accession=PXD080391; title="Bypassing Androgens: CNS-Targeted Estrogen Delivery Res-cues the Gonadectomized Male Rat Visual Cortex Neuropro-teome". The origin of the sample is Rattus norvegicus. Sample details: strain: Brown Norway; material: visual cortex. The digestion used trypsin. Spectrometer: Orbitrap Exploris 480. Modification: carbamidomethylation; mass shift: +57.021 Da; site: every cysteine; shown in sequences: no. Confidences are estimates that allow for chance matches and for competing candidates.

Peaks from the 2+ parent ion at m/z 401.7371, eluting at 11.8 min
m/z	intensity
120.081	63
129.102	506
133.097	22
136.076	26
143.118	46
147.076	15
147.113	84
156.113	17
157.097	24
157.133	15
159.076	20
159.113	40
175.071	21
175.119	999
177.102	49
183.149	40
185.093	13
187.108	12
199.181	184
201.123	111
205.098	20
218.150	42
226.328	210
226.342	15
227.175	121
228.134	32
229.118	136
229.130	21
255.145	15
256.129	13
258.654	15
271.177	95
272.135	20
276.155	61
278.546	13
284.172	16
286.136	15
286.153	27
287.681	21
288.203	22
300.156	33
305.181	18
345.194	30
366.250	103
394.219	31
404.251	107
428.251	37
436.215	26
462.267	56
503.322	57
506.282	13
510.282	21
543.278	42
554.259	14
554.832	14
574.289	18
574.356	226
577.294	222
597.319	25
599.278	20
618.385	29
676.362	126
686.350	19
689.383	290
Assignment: LDAVKEK
How sure: 0.99
Modified residues: none | Molecular formula: C35H63N9O12 | Calculated monoisotopic mass: 801.4596 Da | Precursor error: +0.0 ppm | Intensity explained: 35% | Bonds covered: 6 of 6 | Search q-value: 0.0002 | Organism: Rattus norvegicus | Precursor neutral mass: 801.460 Da | Order not fixed by the main ion series: none
Ion assignments: 129.102 [y1-H2O], 147.113 [y1], 201.123 [a2], 229.118 [b2], 276.155 [y2], 287.681 [y5^2+], 300.156 [b3], 345.194 [y6^2+], 404.251 [y3], 428.251 [AVKE internal], 503.322 [y4], 574.356 [y5], 689.383 [y6]